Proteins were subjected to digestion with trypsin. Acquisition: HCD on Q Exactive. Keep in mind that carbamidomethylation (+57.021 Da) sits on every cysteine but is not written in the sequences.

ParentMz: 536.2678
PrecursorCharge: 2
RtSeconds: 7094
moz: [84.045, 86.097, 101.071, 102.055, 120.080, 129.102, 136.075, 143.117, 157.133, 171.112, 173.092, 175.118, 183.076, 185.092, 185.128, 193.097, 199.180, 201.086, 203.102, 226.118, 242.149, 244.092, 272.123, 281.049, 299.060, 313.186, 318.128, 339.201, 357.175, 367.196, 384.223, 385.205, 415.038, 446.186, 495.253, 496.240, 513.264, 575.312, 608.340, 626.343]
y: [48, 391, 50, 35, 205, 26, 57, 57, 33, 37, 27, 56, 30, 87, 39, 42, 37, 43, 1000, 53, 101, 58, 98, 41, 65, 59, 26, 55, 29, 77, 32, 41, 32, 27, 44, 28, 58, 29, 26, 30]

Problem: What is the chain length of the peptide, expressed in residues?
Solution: Its length is 11 residues.

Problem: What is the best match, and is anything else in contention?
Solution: {"EAALQIAGDPS": "99%"}

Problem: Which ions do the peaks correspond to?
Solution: imm(E-H2O) 84.05; imm(L/I) 86.10; imm(Q) 101.07; a(1) 102.06; internal AL-CO 157.13; a(2) 173.09; b(2)-H2O 183.08; y(2)-H2O 185.09; internal AL 185.13; b(2) 201.09; y(2) 203.10; internal LQ 242.15; internal AGD 244.09; b(3) 272.12; internal ALQ 313.19; y(3) 318.13; internal IAGD 357.18; b(4)-H2O 367.20; internal AALQ 384.22; b(4) 385.21; y(5) 446.19; b(5)-H2O 495.25; b(5)-NH3 496.24; b(5) 513.26; b(6)-H2O 608.34; b(6) 626.34

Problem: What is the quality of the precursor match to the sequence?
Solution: The expected m/z is 536.2695, making the error -3.1 ppm.